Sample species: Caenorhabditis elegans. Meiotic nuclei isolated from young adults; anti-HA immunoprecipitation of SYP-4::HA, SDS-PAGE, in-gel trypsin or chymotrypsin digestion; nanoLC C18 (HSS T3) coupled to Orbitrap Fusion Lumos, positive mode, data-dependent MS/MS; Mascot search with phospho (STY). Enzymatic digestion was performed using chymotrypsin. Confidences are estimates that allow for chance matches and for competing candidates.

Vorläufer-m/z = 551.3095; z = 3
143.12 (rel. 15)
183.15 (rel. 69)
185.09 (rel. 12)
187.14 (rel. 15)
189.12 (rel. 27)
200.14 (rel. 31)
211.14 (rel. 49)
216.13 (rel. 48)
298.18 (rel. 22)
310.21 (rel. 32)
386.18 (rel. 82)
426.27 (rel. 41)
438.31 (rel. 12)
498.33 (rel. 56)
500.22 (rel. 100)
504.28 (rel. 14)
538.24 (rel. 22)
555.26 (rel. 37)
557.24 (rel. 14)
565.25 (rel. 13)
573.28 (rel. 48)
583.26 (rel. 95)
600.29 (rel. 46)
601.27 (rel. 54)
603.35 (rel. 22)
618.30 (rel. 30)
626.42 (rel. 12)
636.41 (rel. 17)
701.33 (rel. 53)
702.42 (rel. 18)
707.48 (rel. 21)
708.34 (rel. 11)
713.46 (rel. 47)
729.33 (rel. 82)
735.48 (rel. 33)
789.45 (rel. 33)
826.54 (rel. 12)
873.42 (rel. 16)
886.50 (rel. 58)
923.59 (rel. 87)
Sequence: RGGDNTQPISKPIVGL
Confidence: confident
Also possible: n/a
Mods: none | Molecular formula: C71H122N22O23 | Calculated mass: 1650.9053 Da | Mass error: +0.8 ppm | Matched intensity: 69% | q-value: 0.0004 | From protein: Putative tricarboxylate transport protein, mitochondrial (K11H3.3, P34519) | Location: 210-225 | Organism: Caenorhabditis elegans | Residues whose order the peaks leave open: R1-D4, P12-V14, G15-L16
Annotation:
mz,ion
500.22,b5
583.26,b6-H2O
923.59,y9
729.33,b7
386.18,b4
183.15,int. PI-CO
498.33,y5
601.27,b6
701.33,a7
211.14,int. PI
573.28,a6
216.13,int. SK
713.46,y7
426.27,int. PISK
310.21,int. PIV
189.12,y2
298.18,int. PIS
636.41,int. PISKPI
438.31,int. KPIV
626.42,y6
826.54,y8